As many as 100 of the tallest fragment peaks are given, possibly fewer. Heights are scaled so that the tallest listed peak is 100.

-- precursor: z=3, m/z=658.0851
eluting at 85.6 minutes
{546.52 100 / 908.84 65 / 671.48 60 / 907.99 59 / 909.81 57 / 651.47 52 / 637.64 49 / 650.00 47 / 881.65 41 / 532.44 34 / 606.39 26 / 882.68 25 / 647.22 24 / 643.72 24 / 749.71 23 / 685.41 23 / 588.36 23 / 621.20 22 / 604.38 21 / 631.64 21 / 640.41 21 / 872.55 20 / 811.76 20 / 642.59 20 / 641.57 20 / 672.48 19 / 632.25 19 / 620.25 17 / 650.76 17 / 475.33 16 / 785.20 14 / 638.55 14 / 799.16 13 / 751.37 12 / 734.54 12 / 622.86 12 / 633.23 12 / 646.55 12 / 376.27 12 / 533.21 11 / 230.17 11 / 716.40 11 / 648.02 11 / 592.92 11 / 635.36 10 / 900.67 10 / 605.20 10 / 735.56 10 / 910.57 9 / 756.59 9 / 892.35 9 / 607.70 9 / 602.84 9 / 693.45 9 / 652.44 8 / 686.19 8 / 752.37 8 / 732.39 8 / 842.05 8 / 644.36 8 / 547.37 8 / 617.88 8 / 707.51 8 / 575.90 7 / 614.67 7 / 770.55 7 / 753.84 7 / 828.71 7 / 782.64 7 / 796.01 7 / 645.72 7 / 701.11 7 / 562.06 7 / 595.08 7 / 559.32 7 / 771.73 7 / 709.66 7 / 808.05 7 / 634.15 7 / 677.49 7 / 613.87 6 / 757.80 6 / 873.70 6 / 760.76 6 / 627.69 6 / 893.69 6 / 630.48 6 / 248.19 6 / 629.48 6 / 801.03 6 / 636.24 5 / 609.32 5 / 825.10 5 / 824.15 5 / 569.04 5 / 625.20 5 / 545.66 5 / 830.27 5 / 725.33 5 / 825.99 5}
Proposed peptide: (+229.16)-SSGTTAK(+229.16)PLPVVK(+229.16)
ID confidence: confident
PTMs: a TMT 6/10/11-plex tag on the N-terminus, a TMT 6/10/11-plex tag on K7 and a TMT 6/10/11-plex tag on K13
Monoisotopic mass: 1971.2337 Da
Matched intensity: 27%
From protein: Zinc finger protein 318 (ZNF318, Q5VUA4)
Position in protein: 1381-1393
Residues the ladder does not order: T4-A6, P8-L9, P10-V11
Matched peaks:
* 376.27 = y1 or a2
* 475.33 = y2
* 546.52 = b7++
* 620.25 = y7++
* 651.47 = b9++
* 671.48 = y4
* 672.48 = y4 13C
* 734.54 = b6
* 749.71 = b11++
* 756.59 = y10++
* 785.20 = y11++
* 799.16 = b12++
* 828.71 = y12++
* 881.65 = y6
* 882.68 = y6 13C

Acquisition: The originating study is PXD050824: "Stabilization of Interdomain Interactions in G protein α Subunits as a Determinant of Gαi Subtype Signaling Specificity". The sample was taken from Homo sapiens. The peptides result from digestion with trypsin. Precursors were fragmented using CID; instrument: Orbitrap Fusion. Fragments were measured at unit resolution, so match them within 0.5 m/z.